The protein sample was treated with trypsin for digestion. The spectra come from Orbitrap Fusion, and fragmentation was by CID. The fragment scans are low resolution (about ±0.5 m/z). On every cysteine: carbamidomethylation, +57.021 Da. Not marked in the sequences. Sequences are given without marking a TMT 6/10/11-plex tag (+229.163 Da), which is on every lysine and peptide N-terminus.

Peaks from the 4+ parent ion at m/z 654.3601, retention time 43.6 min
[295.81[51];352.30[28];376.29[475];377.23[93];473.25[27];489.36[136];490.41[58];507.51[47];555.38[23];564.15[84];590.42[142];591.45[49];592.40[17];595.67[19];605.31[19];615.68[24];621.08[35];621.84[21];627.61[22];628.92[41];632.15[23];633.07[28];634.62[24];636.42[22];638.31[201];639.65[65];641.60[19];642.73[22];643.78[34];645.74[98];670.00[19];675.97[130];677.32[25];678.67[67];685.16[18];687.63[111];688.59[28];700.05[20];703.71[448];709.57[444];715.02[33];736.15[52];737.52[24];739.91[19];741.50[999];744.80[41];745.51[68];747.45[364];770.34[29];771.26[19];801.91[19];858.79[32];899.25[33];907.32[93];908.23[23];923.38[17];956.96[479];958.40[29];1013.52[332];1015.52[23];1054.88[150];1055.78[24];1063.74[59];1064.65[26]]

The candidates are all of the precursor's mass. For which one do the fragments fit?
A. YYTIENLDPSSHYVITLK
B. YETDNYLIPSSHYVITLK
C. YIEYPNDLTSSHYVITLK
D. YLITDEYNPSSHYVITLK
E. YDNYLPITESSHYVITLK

Option A, YYTIENLDPSSHYVITLK.

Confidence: near certain
Identified fragments:
- y1, 376.29
- y2, 489.36
- y3, 590.42
- y3^2, 295.81
- y4^2, 352.30
- y10^2, 687.63
- y17^3, 741.50
- b4, 770.34
- b6, 1013.52
- b7^2, 564.15
- b13^2, 907.32
- b14^2, 956.96
- b16^2, 1063.74
- b16-H2O^2 or b16-NH3^2, 1054.88
- y1 M+1, 377.23
- y2 M+1, 490.41
- y3 M+1, 591.45
- b4 M+1, 771.26